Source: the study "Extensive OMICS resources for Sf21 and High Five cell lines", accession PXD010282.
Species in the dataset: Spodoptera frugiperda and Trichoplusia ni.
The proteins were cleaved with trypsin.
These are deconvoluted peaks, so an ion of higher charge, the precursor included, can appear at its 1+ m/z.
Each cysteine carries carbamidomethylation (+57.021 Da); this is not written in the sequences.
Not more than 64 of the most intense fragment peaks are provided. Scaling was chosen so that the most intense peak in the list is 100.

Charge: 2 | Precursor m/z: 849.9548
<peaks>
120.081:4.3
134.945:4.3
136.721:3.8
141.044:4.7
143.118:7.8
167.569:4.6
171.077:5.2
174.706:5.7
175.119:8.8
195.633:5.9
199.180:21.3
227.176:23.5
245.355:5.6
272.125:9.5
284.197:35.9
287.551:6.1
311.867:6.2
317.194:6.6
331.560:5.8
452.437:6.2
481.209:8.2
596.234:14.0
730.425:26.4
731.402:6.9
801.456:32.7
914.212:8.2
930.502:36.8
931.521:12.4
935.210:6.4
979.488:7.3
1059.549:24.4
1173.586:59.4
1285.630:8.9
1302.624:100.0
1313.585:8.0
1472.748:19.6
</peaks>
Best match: LLGIENEEASNVIAAR (99%)
Mods: none; Formula: C72H123N21O26; Share of listed intensity explained: 70%; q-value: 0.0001; From protein: NADPH:adrenodoxin oxidoreductase, mitochondrial (LOC113492602, A0A7E5VCB2); Residues: 121-136; Organism: Trichoplusia ni; Observed mass: 1697.895 Da; Order taken from the database: S10-I13
Assignments: [(175.119, "y1"), (317.194, "y3"), (730.425, "y7"), (801.456, "y8"), (930.502, "y9"), (1059.549, "y10"), (1173.586, "y11"), (1302.624, "y12"), (1472.748, "y14"), (227.176, "b2"), (284.197, "b3"), (199.180, "a2")]